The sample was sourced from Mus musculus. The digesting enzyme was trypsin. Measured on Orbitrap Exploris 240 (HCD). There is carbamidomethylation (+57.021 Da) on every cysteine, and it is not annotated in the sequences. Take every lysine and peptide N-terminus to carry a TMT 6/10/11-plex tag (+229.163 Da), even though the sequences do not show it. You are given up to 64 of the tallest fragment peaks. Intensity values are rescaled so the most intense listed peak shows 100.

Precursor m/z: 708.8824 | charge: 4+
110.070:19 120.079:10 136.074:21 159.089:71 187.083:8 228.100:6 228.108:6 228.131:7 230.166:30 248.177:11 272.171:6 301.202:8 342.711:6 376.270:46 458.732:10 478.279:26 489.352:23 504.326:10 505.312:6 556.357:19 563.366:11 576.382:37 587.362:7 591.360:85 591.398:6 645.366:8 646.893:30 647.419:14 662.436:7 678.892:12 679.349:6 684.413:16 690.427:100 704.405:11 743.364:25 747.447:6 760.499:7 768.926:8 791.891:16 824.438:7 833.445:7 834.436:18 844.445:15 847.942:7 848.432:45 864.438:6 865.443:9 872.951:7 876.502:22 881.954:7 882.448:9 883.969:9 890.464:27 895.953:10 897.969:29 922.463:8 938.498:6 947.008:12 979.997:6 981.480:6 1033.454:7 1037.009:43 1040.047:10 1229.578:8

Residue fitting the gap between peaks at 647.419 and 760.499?
The peaks are 113.080 apart, matching leucine or isoleucine (L/I) with residue mass 113.084.

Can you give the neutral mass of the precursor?
First m/z − 1.00728, then × 4: 2831.500 Da.

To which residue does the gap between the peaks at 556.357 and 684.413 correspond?
Gap 128.056: glutamine (Q), residue mass 128.059.

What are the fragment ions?
376.270  y1+ +K
489.352  y2+ +L
576.382  y3+ +S
647.419  y4+ +A
760.499  y5+ +L
301.202  b1+ +A
556.357  b4+ +VGV
684.413  b5+ +Q
844.445  b6+ +C
743.364  b11++
791.891  b12++ +P
848.432  b13++ +L
897.969  b14++ +V
1037.009  b16++ +YD
136.074  imm(Y)
230.166  whole tag

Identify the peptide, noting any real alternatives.
AVGVQCPVCREPLVYDLASLK
Probability: 99%
Next best: -

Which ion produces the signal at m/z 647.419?
mz=647.419; ion=y4+; description=the last 4 residues (ASLK), charge 1+

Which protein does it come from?
E3 ubiquitin-protein ligase RNF25 (Rnf25, Q9QZR0), residues 190 to 210.